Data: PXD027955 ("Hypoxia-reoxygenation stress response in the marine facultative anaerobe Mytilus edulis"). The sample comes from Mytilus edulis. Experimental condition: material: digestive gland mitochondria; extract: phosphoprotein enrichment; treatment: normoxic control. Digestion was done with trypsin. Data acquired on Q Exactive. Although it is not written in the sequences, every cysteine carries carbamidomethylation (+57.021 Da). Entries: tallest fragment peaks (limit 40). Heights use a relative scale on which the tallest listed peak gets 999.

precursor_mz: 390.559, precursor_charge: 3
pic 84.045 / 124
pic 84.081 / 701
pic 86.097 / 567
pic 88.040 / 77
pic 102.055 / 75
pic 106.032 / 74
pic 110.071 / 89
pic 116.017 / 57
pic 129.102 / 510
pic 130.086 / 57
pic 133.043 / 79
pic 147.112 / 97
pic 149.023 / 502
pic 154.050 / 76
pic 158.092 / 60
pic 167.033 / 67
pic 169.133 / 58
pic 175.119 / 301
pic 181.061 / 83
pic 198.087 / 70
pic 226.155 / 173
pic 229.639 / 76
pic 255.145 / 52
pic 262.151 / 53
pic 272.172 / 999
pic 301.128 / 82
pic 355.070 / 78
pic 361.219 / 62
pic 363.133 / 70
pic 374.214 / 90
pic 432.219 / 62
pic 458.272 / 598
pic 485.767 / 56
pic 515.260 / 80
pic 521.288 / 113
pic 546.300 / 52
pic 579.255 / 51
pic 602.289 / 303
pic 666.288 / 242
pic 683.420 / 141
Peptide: KAGETPKPVSR
How sure: high, 99%
Modified residues: none; Intensity explained: 33%; Backbone bonds with an ion: 7 of 10; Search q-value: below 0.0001; Protein: LIM zinc-binding domain-containing protein (MEDL_68102, A0A8S3VFX6); Neutral mass: 1168.655 Da; Residues whose order the peaks leave open: G3-T5, P6-K7
Peaks accounted for:
- Imm-E-H2O, 84.045
- Imm-K-NH3, 84.081
- Imm-E, 102.055
- y1-NH3, 158.092
- y1, 175.119
- y4²⁺, 229.639
- y2, 262.151
- y3, 361.219
- y4, 458.272
- y9²⁺, 485.767
- y10²⁺, 521.288
- y6, 683.420